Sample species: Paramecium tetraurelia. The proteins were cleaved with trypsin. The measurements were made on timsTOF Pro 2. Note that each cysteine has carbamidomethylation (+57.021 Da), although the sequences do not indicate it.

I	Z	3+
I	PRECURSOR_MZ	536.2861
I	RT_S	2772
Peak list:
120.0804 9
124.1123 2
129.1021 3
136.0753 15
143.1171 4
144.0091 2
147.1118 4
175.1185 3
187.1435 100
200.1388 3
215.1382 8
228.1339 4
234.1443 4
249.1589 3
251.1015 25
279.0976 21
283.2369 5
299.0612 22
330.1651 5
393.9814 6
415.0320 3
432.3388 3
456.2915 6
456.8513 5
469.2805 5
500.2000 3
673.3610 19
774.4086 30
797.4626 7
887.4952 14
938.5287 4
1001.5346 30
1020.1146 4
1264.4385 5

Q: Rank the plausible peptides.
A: TIDYLNLTGRPESK
Estimated confidence: very high, 99%

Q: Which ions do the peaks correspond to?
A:
* 187.1435 = a2
* 774.4086 = y7
* 1001.5346 = y9
* 251.1015 = int(DY-CO)
* 279.0976 = int(DY)
* 673.3610 = y6
* 136.0753 = imm Y
* 887.4952 = y8
* 215.1382 = b2
* 330.1651 = b3
* 234.1443 = y2
* 228.1339 = int(LN)
* 147.1118 = y1
* 200.1388 = int(LN-CO)
* 129.1021 = y1-H2O